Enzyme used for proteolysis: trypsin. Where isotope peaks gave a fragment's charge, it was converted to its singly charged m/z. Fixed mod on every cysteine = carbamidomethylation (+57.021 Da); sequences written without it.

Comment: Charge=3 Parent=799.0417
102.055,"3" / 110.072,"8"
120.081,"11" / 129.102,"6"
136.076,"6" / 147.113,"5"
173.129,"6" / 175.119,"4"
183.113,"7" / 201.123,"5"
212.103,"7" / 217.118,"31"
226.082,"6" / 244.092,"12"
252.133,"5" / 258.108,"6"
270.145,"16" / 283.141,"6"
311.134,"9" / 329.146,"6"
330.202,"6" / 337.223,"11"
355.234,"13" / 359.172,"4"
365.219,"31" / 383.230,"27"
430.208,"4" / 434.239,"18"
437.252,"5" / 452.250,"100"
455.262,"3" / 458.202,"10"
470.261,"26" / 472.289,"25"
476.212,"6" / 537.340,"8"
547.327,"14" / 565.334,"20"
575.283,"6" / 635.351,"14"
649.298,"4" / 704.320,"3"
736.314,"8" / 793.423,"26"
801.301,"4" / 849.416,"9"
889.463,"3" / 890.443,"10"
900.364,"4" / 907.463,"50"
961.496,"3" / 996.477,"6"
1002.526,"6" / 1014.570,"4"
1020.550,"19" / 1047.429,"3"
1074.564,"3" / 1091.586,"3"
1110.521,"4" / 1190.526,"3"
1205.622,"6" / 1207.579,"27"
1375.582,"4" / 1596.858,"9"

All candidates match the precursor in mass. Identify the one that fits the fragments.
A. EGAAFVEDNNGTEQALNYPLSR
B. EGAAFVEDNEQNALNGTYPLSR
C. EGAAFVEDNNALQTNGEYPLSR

B, EGAAFVEDNEQNALNGTYPLSR.

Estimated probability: 0.99
Annotated peaks:
- y1, 175.119
- y4, 472.289
- y5, 635.351
- y7, 793.423
- y8, 907.463
- y9, 1020.550
- y10, 1091.586
- y11, 1205.622
- b3, 258.108
- b4, 329.146
- b5, 476.212
- b6, 575.283
- b7, 704.320
- b13, 1375.582
- y4-NH3, 455.262
- y8-H2O, 889.463
- y8-NH3, 890.443
- y9-H2O, 1002.526
- y10-NH3, 1074.564
- b4-H2O, 311.134
- b5-H2O, 458.202
- a1, 102.055
- F immonium, 120.081
- Y immonium, 136.076